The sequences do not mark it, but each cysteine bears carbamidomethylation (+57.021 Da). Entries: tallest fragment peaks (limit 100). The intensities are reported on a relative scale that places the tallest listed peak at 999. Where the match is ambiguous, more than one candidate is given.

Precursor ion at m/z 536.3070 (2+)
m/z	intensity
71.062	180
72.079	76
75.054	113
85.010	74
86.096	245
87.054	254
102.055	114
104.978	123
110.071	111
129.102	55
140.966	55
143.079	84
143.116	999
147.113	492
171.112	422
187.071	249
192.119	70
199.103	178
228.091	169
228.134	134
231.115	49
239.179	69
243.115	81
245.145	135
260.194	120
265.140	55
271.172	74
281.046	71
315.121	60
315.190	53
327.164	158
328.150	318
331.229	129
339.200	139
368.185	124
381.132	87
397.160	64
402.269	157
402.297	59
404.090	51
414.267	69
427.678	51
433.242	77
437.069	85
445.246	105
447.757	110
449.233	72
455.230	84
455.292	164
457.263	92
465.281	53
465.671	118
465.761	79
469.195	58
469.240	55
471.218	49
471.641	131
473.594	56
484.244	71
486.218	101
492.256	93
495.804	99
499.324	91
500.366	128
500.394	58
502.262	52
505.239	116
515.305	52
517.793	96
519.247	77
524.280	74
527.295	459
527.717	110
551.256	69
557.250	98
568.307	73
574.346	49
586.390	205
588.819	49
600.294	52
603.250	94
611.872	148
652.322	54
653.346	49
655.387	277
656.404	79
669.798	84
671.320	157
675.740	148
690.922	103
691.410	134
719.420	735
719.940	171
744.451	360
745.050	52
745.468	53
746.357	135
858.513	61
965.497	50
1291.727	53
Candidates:
1) (fo)-LGESAAIAAIK (prob. 45%)
2) (fo)-LGESAAIAALK (prob. 45%)
These differ only by I and L, which have the same mass.
Fragment annotation for the first candidate:
Imm-L/I 86.096
Imm-E 102.055
y1-H2O 129.102
y1 147.113
a2 171.112
b2 199.103
y2 260.194
b3 328.150
y3 331.229
y4 402.269
y10++ 465.761
b5 486.218
parent-H2O++ 527.295
b6 557.250
y6 586.390
b7-H2O 652.322
y8 744.451

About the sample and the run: The origin of the sample is Morus alba. Morus alba cell suspension cultures were elicited with methyl-beta-cyclodextrin plus methyl jasmonate to study stilbene biosynthesis. Elicited and control cultures were sampled over a time course, and label-free proteomics was run at 24, 48 and 72 hours alongside RNA-seq used to reannotate the genome. Sample details: material: suspension culture cells; extract: total protein, phenol extraction, tryptic digest; time: 72 h. Protease: trypsin. Measured on 6550 iFunnel Q-TOF LC/MS (CID).